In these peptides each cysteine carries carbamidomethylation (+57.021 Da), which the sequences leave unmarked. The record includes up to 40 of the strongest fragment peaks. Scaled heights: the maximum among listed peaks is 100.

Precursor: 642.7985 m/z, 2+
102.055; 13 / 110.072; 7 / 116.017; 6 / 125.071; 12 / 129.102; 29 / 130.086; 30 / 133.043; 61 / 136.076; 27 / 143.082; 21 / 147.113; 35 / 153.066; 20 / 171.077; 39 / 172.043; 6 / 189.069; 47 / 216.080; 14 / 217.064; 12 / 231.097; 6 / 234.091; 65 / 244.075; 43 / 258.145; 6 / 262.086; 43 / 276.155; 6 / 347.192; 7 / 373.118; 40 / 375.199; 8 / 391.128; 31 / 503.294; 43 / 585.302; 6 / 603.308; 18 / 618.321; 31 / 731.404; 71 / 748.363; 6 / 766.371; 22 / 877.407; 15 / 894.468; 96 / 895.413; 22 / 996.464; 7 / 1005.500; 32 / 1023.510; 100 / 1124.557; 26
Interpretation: CTEYLDRAEK (99%)
Protein match: Vacuolar protein sorting-associated protein 4B (Vps4b, P46467)
Peak labels: 147.11 is y1, 276.16 is y2, 347.19 is y3, 503.29 is y4, 618.32 is y5, 731.40 is y6, 894.47 is y7, 1023.51 is y8, 1124.56 is y9, 262.09 is b2, 391.13 is b3, 129.10 is y1-H2O, 130.09 is y1-NH3, 258.15 is y2-H2O, 1005.50 is y8-H2O, 244.08 is b2-H2O, 373.12 is b3-H2O, 133.04 is a1, 234.09 is a2, 231.10 is int TE, 102.06 is imm E, 136.08 is imm Y

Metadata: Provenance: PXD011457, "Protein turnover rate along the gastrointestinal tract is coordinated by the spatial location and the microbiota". Sample from Mus musculus. Conditions of this sample: treatment: germ-free. The sample was digested using trypsin. Fragmentation technique: HCD.